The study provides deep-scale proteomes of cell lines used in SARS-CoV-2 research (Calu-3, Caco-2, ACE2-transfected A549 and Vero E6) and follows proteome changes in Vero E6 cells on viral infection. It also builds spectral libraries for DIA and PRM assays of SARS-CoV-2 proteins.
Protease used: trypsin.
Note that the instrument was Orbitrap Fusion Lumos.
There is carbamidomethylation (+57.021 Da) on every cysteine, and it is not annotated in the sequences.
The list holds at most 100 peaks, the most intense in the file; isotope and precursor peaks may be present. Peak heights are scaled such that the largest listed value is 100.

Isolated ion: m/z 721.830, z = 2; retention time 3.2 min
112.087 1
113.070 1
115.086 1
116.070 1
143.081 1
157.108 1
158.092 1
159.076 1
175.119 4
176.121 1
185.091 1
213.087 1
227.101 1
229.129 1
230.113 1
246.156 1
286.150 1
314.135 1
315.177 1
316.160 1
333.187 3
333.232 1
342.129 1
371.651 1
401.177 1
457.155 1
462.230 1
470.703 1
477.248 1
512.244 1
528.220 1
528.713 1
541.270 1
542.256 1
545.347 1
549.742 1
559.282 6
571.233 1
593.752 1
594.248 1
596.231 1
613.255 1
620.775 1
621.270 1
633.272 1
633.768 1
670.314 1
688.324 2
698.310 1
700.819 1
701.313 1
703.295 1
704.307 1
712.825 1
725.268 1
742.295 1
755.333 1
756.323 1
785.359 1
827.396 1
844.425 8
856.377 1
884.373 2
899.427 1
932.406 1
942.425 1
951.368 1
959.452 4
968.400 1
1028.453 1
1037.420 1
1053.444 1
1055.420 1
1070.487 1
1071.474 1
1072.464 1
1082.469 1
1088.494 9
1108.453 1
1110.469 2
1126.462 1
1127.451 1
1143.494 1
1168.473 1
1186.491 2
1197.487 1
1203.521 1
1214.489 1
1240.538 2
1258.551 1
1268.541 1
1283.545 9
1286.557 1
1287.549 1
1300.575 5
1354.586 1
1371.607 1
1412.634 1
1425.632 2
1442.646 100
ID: AAPDEDREPESAR - 0.99
Elemental formula: C57H91N19O25
Calculated mass: 1441.6433 Da
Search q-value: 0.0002
Observed mass: 1441.645 Da
Peak assignments:
imm. R-NH3 112.09
a2 115.09
b2 143.08
y1-H2O 157.11
y1-NH3 158.09
y1 175.12
y1+i 176.12
y2-NH3 229.13
y2 246.16
internal PES 314.14
y3-H2O 315.18
y3-NH3 316.16
y3 333.19
internal PDE 342.13
internal EDR 401.18
internal PDED 457.16
y4 462.23
internal REPE 512.24
y5-H2O 541.27
y5-NH3 542.26
y5 559.28
y10-NH3^2 593.75
internal PDEDR 613.26
y6-H2O 670.31
y6 688.32
precursor-H2O^2 712.83
internal PDEDRE 742.30
b7 755.33
y7-NH3 827.40
y7 844.43
a8 856.38
b8 884.37
y8-NH3 942.43
y8 959.45
y9-H2O 1070.49
y9-NH3 1071.47
a10 1082.47
y9 1088.49
b10 1110.47
y10-NH3 1186.49
y10 1203.52
a12 1240.54
b12 1268.54
y11-NH3 1283.55
y11 1300.58
y12-NH3 1354.59
y12 1371.61
precursor 1442.65